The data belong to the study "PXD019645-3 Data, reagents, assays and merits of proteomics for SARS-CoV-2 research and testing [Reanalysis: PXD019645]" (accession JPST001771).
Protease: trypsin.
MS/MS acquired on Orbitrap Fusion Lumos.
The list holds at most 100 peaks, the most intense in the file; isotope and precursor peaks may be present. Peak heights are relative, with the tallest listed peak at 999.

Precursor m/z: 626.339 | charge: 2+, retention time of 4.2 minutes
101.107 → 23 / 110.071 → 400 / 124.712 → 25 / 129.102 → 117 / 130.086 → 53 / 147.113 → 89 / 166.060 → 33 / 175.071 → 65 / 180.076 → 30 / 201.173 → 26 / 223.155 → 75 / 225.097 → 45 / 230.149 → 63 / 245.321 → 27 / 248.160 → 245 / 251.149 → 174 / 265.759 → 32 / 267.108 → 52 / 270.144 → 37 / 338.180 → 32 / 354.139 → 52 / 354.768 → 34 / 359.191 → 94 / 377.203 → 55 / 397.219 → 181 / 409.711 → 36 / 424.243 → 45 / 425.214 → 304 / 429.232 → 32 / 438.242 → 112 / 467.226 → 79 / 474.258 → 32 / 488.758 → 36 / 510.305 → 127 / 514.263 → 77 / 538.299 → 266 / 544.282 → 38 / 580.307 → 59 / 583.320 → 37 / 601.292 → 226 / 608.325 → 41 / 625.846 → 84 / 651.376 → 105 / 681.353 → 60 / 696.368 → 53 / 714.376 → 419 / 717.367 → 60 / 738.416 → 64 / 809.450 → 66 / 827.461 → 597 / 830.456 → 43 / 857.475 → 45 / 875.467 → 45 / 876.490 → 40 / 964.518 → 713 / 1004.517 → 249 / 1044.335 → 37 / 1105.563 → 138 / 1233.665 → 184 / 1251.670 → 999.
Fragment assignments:
| m/z | ion |
|---|---|
| 147.11 | y1 +K |
| 248.16 | y2 +T |
| 377.20 | y3 +E |
| 514.26 | y4 +H |
| 601.29 | y5 +S |
| 714.38 | y6 +L |
| 827.46 | y7 +L |
| 964.52 | y8 +H |
| 175.07 | b2 +SS |
| 425.21 | b4 +LH |
| 538.30 | b5 +L |
| 651.38 | b6 +L |
| 738.42 | b7 +S |
| 875.47 | b8 +H |
| 438.24 | b8^2+ |
| 1004.52 | b9 +E |
| 1105.56 | b10 +T |
| 129.10 | y1-H2O |
| 130.09 | y1-NH3 |
| 230.15 | y2-H2O |
| 359.19 | y3-H2O |
| 696.37 | y6-H2O |
| 809.45 | y7-H2O |
| 474.26 | y8-NH3^2+ |
| 270.14 | b3-H2O |
| 429.23 | b8-H2O^2+ |
| 544.28 | b10-H2O^2+ |
| 397.22 | a4 |
| 510.31 | a5 |
| 1251.67 | precursor |
| 223.16 | LH-CO internal |
| 225.10 | SH internal |
| 251.15 | LH internal |
| 267.11 | HE internal |
| 338.18 | SLH internal |
| 354.14 | SHE internal |
| 467.23 | LSHE internal |
| 101.11 | imm K |
| 110.07 | imm H |
Assignment: SSLHLLSHETK
P(correct): 0.99
Elemental formula: C54H90N16O18 | Neutral mass: 1250.663 Da